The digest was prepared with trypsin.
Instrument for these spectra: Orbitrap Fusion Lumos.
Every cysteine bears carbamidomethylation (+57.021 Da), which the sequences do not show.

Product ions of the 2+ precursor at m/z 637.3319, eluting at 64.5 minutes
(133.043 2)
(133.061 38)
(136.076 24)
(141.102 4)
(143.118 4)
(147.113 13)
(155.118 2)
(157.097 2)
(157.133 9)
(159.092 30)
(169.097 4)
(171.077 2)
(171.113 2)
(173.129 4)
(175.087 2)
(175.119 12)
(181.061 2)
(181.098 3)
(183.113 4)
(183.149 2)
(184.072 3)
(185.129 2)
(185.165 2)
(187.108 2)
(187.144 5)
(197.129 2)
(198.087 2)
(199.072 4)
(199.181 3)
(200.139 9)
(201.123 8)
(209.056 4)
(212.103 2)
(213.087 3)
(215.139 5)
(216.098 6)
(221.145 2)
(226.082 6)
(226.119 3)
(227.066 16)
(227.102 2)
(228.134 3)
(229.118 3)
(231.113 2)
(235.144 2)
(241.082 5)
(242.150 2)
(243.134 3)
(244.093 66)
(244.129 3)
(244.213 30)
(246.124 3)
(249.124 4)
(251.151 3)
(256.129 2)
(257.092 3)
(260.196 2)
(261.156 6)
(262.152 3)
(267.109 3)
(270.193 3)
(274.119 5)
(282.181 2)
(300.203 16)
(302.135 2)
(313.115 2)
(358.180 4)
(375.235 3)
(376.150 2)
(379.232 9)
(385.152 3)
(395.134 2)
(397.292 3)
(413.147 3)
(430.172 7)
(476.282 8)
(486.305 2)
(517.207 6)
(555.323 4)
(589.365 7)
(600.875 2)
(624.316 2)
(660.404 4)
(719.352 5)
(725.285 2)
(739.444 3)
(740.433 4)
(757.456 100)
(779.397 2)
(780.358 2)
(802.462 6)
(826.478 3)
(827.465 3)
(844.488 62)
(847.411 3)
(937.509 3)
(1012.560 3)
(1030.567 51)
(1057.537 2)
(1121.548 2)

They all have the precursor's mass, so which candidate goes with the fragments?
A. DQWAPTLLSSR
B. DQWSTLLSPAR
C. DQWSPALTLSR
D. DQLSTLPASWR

C, i.e. DQWSPALTLSR.

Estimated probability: 0.99
Labelled peaks: 175.12 = y1 | 262.15 = y2 | 375.24 = y3 | 476.28 = y4 | 589.37 = y5 | 660.40 = y6 | 757.46 = y7 | 379.23 = y7^2+ | 844.49 = y8 | 1030.57 = y9 | 244.09 = b2 | 430.17 = b3 | 517.21 = b4 | 739.44 = y7-18 | 740.43 = y7-17 | 826.48 = y8-18 | 827.47 = y8-17 | 1012.56 = y9-18 | 226.08 = b2-18 | 227.07 = b2-17 | 413.15 = b3-17 | 216.10 = a2 | 141.10 = PA-28 internal | 157.13 = AL-28 internal | 169.10 = PA internal | 173.13 = LS-28 internal | 183.11 = LS-18 internal | 185.13 = AL internal | 187.14 = LT-28 internal | 197.13 = LT-18 internal | 201.12 = LS internal | 215.14 = LT internal | 246.12 = WS-28 internal | 256.13 = SPA internal | 274.12 = WS internal | 282.18 = PAL internal | 159.09 = Imm-W